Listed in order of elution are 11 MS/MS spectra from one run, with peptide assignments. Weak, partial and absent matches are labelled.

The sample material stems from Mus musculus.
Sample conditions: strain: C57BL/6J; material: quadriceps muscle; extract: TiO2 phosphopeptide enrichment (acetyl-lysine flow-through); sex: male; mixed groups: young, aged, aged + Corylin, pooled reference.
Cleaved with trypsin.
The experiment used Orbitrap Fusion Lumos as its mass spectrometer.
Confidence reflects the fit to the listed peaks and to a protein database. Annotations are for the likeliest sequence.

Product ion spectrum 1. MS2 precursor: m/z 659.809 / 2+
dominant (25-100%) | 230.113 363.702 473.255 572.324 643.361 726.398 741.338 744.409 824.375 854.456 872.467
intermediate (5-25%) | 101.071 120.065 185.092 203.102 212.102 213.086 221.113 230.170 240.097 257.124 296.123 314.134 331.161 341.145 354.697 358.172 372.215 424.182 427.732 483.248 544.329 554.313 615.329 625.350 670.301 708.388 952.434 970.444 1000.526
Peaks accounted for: y1 +T 120.065 | y2 +T 221.113 | b4 670.301 | b5 +A 741.338 | b7 +TQ 970.444 | y2-H2O 203.102 | y3-H2O 331.161 | b3-H3PO4 473.255 | b4-H3PO4 572.324 | b5-H3PO4 643.361 | b6-H3PO4 744.409 | b6-H2O 824.375 | b7-H3PO4 872.467 | b7-H2O 952.434 | b8-H3PO4 1000.526 | TQ-H2O internal 212.102 | TQ internal 230.113 | QQ internal 257.124 | TQQ internal 358.172 | immonium Q 101.071 | cleaved tag 230.170
Candidates:
1) [TMT6plex]-SSS[Phospho]VATQQTT - 0.50
2) [TMT6plex]-SS[Phospho]SVATQQTT - 0.40
3) [TMT6plex]-S[Phospho]SSVATQQTT - 0.05
Same sequence; the site is what is uncertain.

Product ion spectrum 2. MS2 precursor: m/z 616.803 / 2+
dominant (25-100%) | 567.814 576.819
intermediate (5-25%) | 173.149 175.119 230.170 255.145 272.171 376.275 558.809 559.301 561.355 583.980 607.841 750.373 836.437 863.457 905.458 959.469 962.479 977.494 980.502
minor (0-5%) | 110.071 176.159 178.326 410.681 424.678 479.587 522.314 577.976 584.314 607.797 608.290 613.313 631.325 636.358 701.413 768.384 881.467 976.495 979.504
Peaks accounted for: y1 +R 175.119 | y2 +P 272.171 | y4 +HL 522.314 | y5 +N 636.358 | y7 +AE 836.437 | b5++ 424.678 | y2-NH3 255.145 | b4-H3PO4 613.313 | b5-H3PO4 750.373 | b6-H3PO4 863.457 | precursor-H3PO4++ 567.814 | precursor-H2O++ 607.797 | precursor-NH3++ 608.290 | immonium H 110.071 | cleaved tag 230.170
Candidates:
1) [TMT6plex]-S[Phospho]AENHLPR - 0.99

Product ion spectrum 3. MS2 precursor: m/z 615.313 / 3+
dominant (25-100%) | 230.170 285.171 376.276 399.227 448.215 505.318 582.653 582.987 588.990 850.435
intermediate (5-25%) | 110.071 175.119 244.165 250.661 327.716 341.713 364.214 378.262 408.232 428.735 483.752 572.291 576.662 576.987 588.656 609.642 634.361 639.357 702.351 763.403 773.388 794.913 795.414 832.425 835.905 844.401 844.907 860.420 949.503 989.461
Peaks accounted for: y1 +K[TMT6plex] 376.276 | y2 +E 505.318 | y3 +E 634.361 | y4 +Q[Deamidated] 763.403 | y5 +S 850.435 | y6 +V 949.503 | b2++ +[TMT6plex]-RN 250.661 | b5++ +S[Phospho]LD 448.215 | y5-H2O 832.425 | b3-H3PO4++ 285.171 | b4-H3PO4++ 341.713 | b5-H3PO4++ 399.227 | precursor-H3PO4+++ 582.653 | cleaved tag 230.170
Candidates:
1) [TMT6plex]-RNS[Phospho]LDVSQ[Deamidated]EEK[TMT6plex] - 0.90

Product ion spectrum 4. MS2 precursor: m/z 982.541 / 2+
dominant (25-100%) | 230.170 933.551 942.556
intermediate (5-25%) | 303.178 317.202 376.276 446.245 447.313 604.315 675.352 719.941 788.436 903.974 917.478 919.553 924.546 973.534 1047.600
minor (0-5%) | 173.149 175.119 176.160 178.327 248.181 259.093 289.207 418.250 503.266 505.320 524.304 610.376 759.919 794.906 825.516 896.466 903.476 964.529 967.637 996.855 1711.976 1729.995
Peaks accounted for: y1 +K[TMT6plex] 376.276 | y2 +A 447.313 | y4 +K[TMT6plex]Y[Phospho] 1047.600 | y9++ 759.919 | b1 +[TMT6plex]-S 317.202 | b2 +Q[Deamidated] 446.245 | b3 +G 503.266 | b4 +T 604.315 | b5 +A 675.352 | b6 +L 788.436 | b7 +E 917.478 | b10++ +K[TMT6plex]Y[Phospho]A 794.906 | a1 289.207 | a2 418.250 | precursor-H3PO4++ 933.551 | precursor-H2O++ 973.534 | cleaved tag 230.170
Candidates:
1) [TMT6plex]-SQ[Deamidated]GTALEK[TMT6plex]Y[Phospho]AK[TMT6plex] - 0.70

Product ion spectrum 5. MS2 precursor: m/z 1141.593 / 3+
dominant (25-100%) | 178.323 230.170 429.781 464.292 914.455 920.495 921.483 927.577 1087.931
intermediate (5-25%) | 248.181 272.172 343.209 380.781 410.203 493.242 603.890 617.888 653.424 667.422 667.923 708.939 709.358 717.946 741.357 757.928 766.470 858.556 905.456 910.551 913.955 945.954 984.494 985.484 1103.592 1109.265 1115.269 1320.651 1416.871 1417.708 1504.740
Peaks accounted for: y2 +PR 272.172 | y3 +A 343.209 | y9 984.494 | b3 +[TMT6plex]-RK[TMT6plex]D 858.556 | b3++ 429.781 | y9-CH4SO 920.495 | b4-H3PO4 927.577 | b4-H3PO4++ 464.292 | b7-H3PO4++ 617.888 | b8-H3PO4++ 667.422 | b9-H3PO4++ 717.946 | b9-H2O++ 757.928 | b10-H3PO4++ 766.470 | b16-NH3++ 1103.592 | PPQS internal 410.203 | cleaved tag 230.170 | b8-H3PO4++ isotope 667.923
Candidates:
1) [TMT6plex]-RK[TMT6plex]DS[Phospho]PPLVTPPQSPPSSQPPAM[Oxidation]TQAPR isolated at M+1 - 0.80

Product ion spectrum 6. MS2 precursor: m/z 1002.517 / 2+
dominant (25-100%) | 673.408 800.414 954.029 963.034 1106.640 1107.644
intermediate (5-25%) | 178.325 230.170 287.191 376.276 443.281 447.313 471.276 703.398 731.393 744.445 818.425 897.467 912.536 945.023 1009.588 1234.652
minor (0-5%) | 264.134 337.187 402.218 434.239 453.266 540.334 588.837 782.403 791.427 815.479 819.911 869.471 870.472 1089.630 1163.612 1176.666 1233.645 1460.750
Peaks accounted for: y1 +K[TMT6plex] 376.276 | y2 +A 447.313 | y4 +PE 673.408 | y5 +A 744.445 | y6 +A 815.479 | y7 +P 912.536 | y8 +P 1009.588 | y9 +P 1106.640 | b1 +[TMT6plex]-G 287.191 | b3 +PS 471.276 | b5 +PY 731.393 | b3-H2O 453.266 | b6-H3PO4 800.414 | b7-H3PO4 897.467 | b11-H3PO4 1233.645 | a3 443.281 | a5 703.398 | PPAA internal 337.187 | PPPAA internal 434.239 | cleaved tag 230.170
Candidates:
1) [TMT6plex]-GPSPYS[Phospho]PPPAAPEAK[TMT6plex] - 0.99

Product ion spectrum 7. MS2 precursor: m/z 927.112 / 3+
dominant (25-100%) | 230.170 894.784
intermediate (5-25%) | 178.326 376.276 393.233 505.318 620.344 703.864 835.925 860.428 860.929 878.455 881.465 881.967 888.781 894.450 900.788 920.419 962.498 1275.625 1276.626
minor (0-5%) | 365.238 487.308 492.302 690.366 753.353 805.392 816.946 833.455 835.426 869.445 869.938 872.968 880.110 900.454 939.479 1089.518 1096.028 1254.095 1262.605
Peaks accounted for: y1 +K[TMT6plex] 376.276 | y2 +E 505.318 | y3 +N[Deamidated] 620.344 | y5 +NV 833.455 | y6 +E 962.498 | b1 +[TMT6plex]-Y 393.233 | b2 +V 492.302 | y2-H2O 487.308 | b4-H2O 690.366 | b5-H2O 805.392 | b6-H2O 920.419 | b8-H2O++ 703.864 | b11-H3PO4++ 860.428 | a1 365.238 | precursor-H3PO4+++ 894.450 | cleaved tag 230.170 | b11-H3PO4++ isotope 860.929
Candidates:
1) [TMT6plex]-YVESDDEK[TMT6plex]PT[Phospho]DENVN[Deamidated]EK[TMT6plex] - 0.85

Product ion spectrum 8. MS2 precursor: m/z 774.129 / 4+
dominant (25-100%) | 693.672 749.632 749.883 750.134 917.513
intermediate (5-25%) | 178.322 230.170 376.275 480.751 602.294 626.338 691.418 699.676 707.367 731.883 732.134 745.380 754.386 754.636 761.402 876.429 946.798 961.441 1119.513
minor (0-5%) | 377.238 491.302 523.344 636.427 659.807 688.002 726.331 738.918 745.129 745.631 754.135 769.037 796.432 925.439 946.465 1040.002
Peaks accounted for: y1 +K[TMT6plex] 376.275 | y2 +D 491.302 | y4 +SL 691.418 | y6 +PE 917.513 | y9++ +SK[TMT6plex]D 738.918 | y10++ +D 796.432 | y12+++ +ER 626.338 | y14+++ +QN[Deamidated] 707.367 | b1 +[TMT6plex]-F 377.238 | b14+++ 726.331 | b5-H3PO4 761.402 | b6-H3PO4 876.429 | b8-H3PO4 1119.513 | b14-H3PO4++ 1040.002 | precursor-H3PO4++++ 749.632 | cleaved tag 230.170 | precursor-H3PO4++++ isotope 749.883 | precursor-H3PO4++++ 2nd isotope 750.134
Candidates:
1) [TMT6plex]-FSLS[Phospho]DDQN[Deamidated]ERDSK[TMT6plex]DPESLDK[TMT6plex] - 0.75
2) [TMT6plex]-FSLS[Phospho]DDQ[Deamidated]NERDSK[TMT6plex]DPESLDK[TMT6plex] - 0.10

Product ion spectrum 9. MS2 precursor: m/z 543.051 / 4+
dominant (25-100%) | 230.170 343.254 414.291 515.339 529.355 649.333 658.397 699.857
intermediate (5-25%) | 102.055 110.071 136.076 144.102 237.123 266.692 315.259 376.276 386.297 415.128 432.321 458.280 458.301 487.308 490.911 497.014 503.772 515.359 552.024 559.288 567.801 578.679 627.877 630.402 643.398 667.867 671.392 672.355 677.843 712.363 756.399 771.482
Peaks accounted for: y1 +K[TMT6plex] 376.276 | y2++ +R 266.692 | y6++ 503.772 | y7++ +Q 567.801 | y8++ +Y 649.333 | y9++ +T 699.857 | y10++ +L 756.399 | b2 +[TMT6plex]-VK[Lactyl] 529.355 | b3 +E 658.397 | b4 +L 771.482 | y7-NH3++ 559.288 | a3 630.402 | immonium E 102.055 | immonium Y 136.076 | cleaved tag 230.170
Candidates:
1) [TMT6plex]-VK[Lactyl]ELTYQTEEDRK[TMT6plex] - 0.75

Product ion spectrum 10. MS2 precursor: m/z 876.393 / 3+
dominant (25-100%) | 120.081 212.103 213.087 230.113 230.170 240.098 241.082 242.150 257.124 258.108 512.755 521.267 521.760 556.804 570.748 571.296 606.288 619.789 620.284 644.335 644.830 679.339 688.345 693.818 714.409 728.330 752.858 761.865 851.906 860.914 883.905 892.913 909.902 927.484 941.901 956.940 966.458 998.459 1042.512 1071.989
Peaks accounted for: b5 714.409 | b10++ 619.789 | b14++ 883.905 | y2-H2O 258.108 | b8-H3PO4 927.484 | b9-H3PO4++ 521.267 | b11-H3PO4++ 644.335 | b12-NH3++ 728.330 | immonium F 120.081 | cleaved tag 230.170
Candidates:
1) [TMT6plex]-RAGAEGSS[Phospho]NVFSM[Oxidation]FDQTQIQE - 0.55
2) [TMT6plex]-RAGAEGS[Phospho]SNVFSM[Oxidation]FDQTQIQE - 0.35
Same sequence; the site is what is uncertain.

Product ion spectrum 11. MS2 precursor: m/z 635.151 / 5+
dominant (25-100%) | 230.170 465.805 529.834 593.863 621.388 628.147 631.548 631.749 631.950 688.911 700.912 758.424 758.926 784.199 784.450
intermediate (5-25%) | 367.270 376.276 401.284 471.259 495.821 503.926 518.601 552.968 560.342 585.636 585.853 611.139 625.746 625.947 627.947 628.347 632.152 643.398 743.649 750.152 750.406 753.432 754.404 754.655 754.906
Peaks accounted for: y1 +K[TMT6plex] 376.276 | y2++ +K[TMT6plex] 367.270 | y4++ +QE 495.821 | y5++ +E 560.342 | y8++ +GSL 688.911 | y10+++ +LE[Cation:Ca] 552.968 | b3++ +[TMT6plex]-TK[TMT6plex]L 401.284 | b4++ +E 465.805 | b5++ +Q 529.834 | b6++ +Q 593.863 | b7++ +V 643.398 | b8++ +D 700.912 | b9++ +D 758.424 | precursor-H2O^5 631.548 | precursor-NH3^5 631.749 | cleaved tag 230.170 | precursor-NH3^5 isotope 631.950 | precursor-NH3^5 2nd isotope 632.152 | b9++ isotope 758.926
Candidates:
1) [TMT6plex]-TK[TMT6plex]LEQQVDDLEGSLEQEK[TMT6plex]K[TMT6plex] with a calcium ion in place of two protons (+37.947 Da) (unlocalised) - 0.90